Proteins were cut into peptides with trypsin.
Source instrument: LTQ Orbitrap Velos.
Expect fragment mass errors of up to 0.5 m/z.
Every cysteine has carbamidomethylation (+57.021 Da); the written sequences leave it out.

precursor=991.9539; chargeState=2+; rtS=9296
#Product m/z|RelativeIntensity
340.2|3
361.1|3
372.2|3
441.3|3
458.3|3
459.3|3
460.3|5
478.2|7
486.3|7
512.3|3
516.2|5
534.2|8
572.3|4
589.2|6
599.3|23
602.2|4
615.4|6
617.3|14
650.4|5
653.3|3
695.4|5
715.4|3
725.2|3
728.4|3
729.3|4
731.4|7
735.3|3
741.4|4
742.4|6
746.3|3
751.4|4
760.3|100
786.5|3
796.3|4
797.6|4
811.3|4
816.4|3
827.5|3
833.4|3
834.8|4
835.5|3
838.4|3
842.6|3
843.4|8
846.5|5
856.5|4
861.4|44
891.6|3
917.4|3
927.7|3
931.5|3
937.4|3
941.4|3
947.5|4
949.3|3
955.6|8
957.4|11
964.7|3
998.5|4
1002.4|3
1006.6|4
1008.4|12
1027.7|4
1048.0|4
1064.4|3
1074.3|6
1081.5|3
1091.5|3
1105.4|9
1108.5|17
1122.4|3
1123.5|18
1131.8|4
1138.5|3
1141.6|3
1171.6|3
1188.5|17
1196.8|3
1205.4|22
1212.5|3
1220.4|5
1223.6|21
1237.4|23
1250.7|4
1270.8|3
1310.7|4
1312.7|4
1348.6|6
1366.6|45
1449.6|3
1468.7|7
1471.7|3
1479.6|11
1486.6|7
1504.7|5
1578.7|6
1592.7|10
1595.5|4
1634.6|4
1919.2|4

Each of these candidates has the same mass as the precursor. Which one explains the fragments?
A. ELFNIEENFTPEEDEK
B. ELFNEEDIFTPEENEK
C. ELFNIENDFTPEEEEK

ELFNIENDFTPEEEEK, listed as C. Matched b and y fragment ions: 9 for A, 4 for B and 16 for C.

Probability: 0.99
Annotation:
  534.2 y4
  760.3 y6
  861.4 y7
  1008.4 y8
  1123.5 y9
  1237.4 y10
  1366.6 y11
  1479.6 y12
  617.3 b5
  746.3 b6
  1223.6 b10
  1449.6 b12
  1578.7 b13
  516.2 y4-H2O
  742.4 y6-H2O
  1220.4 y10-NH3
  1348.6 y11-H2O
  372.2 b3-H2O
  486.3 b4-H2O
  599.3 b5-H2O
  728.4 b6-H2O
  729.3 b6-NH3
  957.4 b8-H2O
  1205.4 b10-H2O
  1105.4 b9-NH3 or y9-H2O